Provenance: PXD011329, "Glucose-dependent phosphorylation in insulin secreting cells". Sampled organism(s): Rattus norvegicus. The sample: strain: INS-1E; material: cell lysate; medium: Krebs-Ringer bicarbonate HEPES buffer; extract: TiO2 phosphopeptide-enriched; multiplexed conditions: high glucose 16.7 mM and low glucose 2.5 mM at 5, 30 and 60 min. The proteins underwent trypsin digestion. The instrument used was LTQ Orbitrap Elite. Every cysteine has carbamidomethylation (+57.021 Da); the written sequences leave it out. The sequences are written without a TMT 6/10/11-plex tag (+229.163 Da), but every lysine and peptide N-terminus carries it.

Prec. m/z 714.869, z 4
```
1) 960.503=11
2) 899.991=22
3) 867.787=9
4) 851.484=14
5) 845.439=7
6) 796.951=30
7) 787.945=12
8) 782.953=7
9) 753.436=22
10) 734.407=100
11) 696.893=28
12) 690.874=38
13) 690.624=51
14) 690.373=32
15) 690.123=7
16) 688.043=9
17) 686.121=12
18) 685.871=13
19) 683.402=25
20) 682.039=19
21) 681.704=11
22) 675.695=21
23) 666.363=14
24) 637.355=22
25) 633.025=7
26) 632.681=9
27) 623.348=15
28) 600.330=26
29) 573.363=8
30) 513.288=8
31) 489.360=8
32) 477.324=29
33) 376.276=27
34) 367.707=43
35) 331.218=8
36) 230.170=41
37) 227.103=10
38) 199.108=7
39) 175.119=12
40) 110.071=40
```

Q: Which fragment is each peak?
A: 376.276 = y1; 477.324 = y2; 637.355 = y3; 734.407 = y4; 367.707 = y4²⁺; 960.503 = y6; 331.218 = b1; 696.893 = b8²⁺; 753.436 = b9²⁺; 796.951 = b10²⁺; 845.439 = y5-H2O; 573.363 = b3-H2O; 787.945 = b10-H2O²⁺; 899.991 = b12-H3PO4²⁺; 690.373 = parent-H3PO4⁴⁺; 199.108 = internal PE-CO; 227.103 = internal PE; 110.071 = immonium H; 230.170 = whole tag; 690.624 = parent-H3PO4⁴⁺ isotope; 690.874 = parent-H3PO4⁴⁺ 2nd isotope

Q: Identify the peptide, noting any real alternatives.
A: {"TFLEGKEELSHS[+79.9663]PEPCTK": 0.85, "TFLEGKEELS[+79.9663]HSPEPCTK": 0.15}

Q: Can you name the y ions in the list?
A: y1, y2, y3, y4 and y6.

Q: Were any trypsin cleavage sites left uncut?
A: Yes, 1; the enzyme did not cut after K6.